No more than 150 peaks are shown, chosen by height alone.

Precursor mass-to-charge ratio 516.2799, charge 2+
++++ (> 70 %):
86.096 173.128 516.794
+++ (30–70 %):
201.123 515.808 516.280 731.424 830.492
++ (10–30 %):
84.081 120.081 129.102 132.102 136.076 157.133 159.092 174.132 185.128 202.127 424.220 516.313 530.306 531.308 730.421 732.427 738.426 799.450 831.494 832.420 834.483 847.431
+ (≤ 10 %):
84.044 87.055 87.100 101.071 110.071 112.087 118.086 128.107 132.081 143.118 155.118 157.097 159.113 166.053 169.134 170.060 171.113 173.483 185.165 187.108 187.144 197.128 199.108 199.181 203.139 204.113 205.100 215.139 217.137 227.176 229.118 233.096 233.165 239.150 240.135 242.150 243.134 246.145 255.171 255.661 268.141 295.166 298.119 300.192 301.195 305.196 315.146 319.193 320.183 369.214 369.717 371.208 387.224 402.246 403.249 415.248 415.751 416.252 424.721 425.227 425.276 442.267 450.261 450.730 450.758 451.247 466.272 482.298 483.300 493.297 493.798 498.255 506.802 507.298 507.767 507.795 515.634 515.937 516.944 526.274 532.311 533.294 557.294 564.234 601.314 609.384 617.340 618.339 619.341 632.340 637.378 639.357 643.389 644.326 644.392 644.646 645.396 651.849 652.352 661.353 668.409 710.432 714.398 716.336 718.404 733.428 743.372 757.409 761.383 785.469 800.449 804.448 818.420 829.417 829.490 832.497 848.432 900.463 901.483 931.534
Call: ALWQKSDAL (prob. 0.99)
Formula: C47H74N12O14
Calculated mass: 1030.5447 Da
Mass error: +0.5 ppm
Matched intensity: 25%
Bond coverage: 6 of 8
Source protein: FYVE and coiled-coil domain-containing protein 1 (FYCO1, Q9BQS8)
Position in protein: 1150-1158
Measured neutral mass: 1030.545 Da
Fragment assignments: 84.044 = imm. Q-17; 84.081 = imm. K-17; 86.096 = imm. L/I; 87.100 = imm. L/I 13C; 101.071 = imm. Q; 132.102 = y1; 157.133 = a2; 159.092 = imm. W; 185.128 = b2; 203.139 = y2; 371.208 = b3; 424.220 = y7(2+); 424.721 = y7(2+) 13C; 425.227 = y7(2+) 13C2; 450.730 = b8(2+); 507.767 = p-17(2+); 516.280 = p(2+); 533.294 = y5; 644.326 = y6-17; 661.353 = y6; 714.398 = b6; 829.417 = b7; 847.431 = y7; 848.432 = y7 13C; 900.463 = b8
Probably mixed in: SLVSIQRNL, 2+, precursor 515.31. Ions: 201.123 = b2; 246.145 = y2; 300.192 = b3; 387.224 = b4; 402.246 = y3; 530.306 = y4; 643.389 = y5; 730.421 = y6; 829.490 = y7

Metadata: In terms of species, the sample is from Homo sapiens. Recorded for this sample: run type: fraction series; strain: SK-N-MC expressing HLA-A*02:01; material: cells; health: Ewing sarcoma; treatment: interferon gamma; dose: 100 IU/mL; time: 24 h; extract: HLA class I peptides (bb7.2 immunoprecipitation); fraction: 10. The peptides were analyzed without enzymatic digestion. The mass spectrometer used was Orbitrap Fusion, with HCD as the fragmentation method.